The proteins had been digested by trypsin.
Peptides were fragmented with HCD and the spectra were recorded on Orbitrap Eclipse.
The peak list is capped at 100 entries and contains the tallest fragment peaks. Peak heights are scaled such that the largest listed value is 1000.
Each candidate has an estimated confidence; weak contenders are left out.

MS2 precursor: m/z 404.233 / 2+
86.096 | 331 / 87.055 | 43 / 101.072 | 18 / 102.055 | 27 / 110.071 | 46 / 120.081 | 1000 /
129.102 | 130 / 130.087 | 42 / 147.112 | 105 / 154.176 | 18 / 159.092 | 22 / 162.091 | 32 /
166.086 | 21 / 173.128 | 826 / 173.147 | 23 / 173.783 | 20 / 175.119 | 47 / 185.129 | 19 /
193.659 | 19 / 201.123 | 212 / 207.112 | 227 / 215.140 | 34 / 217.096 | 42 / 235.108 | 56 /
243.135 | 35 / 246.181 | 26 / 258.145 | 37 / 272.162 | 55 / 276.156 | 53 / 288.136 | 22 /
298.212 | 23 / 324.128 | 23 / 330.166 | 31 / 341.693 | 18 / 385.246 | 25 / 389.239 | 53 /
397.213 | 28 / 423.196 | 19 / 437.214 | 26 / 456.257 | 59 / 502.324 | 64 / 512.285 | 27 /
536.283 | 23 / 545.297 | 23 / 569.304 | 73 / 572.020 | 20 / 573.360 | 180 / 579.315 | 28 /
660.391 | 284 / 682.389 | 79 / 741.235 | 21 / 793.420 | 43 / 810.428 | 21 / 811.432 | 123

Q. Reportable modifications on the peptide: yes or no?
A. Negative.

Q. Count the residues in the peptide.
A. It contains 7 residues.

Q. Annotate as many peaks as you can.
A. 86.096: immonium L/I, 102.055: immonium E, 120.081: immonium F, 129.102: y1-H2O, 130.087: y1-NH3, 147.112: y1, 185.129: internal-AL, 207.112: a2, 215.140: internal-LE-CO, 217.096: b2-H2O, 235.108: b2, 243.135: internal-LE, 258.145: y2-H2O, 272.162: internal-SAL, 276.156: y2, 288.136: b3-H2O, 298.212: internal-ALL, 385.246: internal-SALL, 389.239: y3, 502.324: y4, 573.360: y5, 660.391: y6

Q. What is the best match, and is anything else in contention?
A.
#1 FSALLEK: 0.99

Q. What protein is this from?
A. Alpha-1,4 glucan phosphorylase (Pygb, A0A3L7HE11), residues 546 to 552; the same sequence is also encoded elsewhere (other genes: 1).